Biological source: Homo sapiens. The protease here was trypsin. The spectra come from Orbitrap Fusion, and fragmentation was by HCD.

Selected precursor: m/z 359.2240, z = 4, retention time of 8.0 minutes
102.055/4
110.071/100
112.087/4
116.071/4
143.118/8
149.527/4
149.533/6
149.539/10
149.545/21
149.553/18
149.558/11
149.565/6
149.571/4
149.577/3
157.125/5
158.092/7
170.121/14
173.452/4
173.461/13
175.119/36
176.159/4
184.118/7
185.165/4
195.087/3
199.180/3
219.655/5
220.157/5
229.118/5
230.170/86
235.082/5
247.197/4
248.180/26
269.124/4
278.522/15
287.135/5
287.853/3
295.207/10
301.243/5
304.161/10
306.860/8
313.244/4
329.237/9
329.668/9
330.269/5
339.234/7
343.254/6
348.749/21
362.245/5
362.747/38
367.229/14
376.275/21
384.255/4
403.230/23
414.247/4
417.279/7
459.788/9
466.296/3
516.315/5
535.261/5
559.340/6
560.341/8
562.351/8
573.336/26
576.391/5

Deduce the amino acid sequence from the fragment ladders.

A neutral mass of 1432.867 Da follows from the precursor at m/z 359.2240 with charge 4+.

y ladder from the C-terminus, baseline water + proton = 19.018:
y1 175.119: +156.101 = R
y2 304.161: +129.042 = E
y3 403.230: +99.069 = V
y4 516.315: +113.085 = L/I
y5 573.336: +57.021 = G
Going from the last y ion to the whole peptide (MH+): 860.54 = a gap (residues unknown)

Sequence with mass gaps: [860.54]GLVER. Each L may be isoleucine.

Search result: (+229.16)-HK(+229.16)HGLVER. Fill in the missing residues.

860.54 = (+229.16)-HK(+229.16)H (calculated 860.539)
Peptide mass: 1432.867 Da (calculated).

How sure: near certain, 99%
Assignments:
102.055 → E immonium
110.071 → H immonium
112.087 → R-NH3 immonium
158.092 → y1-NH3
175.119 → y1
184.118 → b1^2
230.170 → intact tag
287.135 → y2-NH3
287.853 → b3^3
304.161 → y2
306.860 → b4^3
339.234 → a1
362.747 → b2^2
367.229 → b1
403.230 → y3
459.788 → b4^2
516.315 → y4
573.336 → y5